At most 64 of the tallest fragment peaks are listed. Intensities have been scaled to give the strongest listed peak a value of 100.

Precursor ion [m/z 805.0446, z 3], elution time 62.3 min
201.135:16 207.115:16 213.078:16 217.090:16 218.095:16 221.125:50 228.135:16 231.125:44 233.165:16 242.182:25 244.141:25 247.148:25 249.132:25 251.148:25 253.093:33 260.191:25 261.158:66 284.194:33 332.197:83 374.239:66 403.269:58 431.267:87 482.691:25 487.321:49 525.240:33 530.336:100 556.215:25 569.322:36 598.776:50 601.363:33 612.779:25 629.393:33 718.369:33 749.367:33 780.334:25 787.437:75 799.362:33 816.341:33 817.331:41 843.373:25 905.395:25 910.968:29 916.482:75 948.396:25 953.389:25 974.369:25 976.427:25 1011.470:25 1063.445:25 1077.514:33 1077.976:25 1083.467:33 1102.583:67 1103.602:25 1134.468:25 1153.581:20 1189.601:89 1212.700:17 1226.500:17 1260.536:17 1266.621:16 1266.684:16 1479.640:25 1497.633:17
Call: FTDDDKHDHLSWEWNLNIK
Confidence: secure
PTMs: none
Monoisotopic mass: 2412.1135 Da
Error: -0.6 ppm
Intensity explained: 31%
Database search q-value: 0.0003
Neutral mass: 2412.112 Da
Stretches of unproven order: F1-D8, I18-K19
Interpreted peaks:
260.191  y2
374.239  y3
487.321  y4
601.363  y5
787.437  y6
916.482  y7
1102.583  y8
1189.601  y9
974.369  b8
556.215  b9^2
612.779  b10^2
1497.633  b12
1479.640  b12-18
221.125  a2
799.362  prec-17^3

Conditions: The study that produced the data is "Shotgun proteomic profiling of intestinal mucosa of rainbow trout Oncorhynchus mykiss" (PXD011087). The sample was taken from Oncorhynchus mykiss. Experimental condition: material: posterior intestinal mucosa; treatment: Yersinia ruckeri biotype 2 (A7959-11) bath exposure; time: 3 days post exposure; extract: FASP tryptic digest. The protease used was trypsin. Note that the instrument was TripleTOF 5600.